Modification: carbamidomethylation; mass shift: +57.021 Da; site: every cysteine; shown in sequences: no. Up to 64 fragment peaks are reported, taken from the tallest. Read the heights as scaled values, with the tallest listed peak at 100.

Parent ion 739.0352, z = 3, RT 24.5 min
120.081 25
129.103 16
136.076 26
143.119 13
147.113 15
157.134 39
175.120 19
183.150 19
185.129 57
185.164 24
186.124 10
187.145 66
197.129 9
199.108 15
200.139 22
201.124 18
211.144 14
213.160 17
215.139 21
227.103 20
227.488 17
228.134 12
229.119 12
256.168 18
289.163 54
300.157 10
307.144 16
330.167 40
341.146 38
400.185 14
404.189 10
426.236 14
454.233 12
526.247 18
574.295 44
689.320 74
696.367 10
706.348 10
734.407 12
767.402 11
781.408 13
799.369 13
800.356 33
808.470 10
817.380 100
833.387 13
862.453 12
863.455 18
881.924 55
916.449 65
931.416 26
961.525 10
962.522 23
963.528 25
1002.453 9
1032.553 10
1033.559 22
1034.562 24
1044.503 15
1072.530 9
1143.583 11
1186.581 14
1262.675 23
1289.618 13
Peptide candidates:
  ALAPLGEEYQNIVQN(+0.98)GLDNR (0.99)
Chemical formula: C95H151N27O34; Theoretical neutral mass: 2214.0917 Da; Precursor mass error: -3.6 ppm; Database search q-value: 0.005; Residues the ladder does not order: A1-L2, P4-E8, Y9-Q10, G16-L17
Interpreted peaks: 136.076: immonium Y, 157.134: a2, 175.120: y1, 183.150: internal PL-CO, 185.129: b2, 185.164: internal IV-CO, 200.139: internal NI-CO, 201.124: internal LD-CO, 211.144: internal PL, 213.160: internal IV, 228.134: internal NI, 229.119: internal LD, 256.168: b3, 289.163: y2, 300.157: internal LGE, 400.185: y7-H2O++, 404.189: y3, 574.295: y5, 689.320: y6, 781.408: b8, 799.369: y7-H2O, 800.356: y7-NH3, 817.380: y7, 916.449: y8, 1072.530: b10, 1143.583: y10, 1186.581: b11

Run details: The protein sample was treated with trypsin for digestion. Peptides were fragmented with HCD and the spectra were recorded on Q Exactive HF.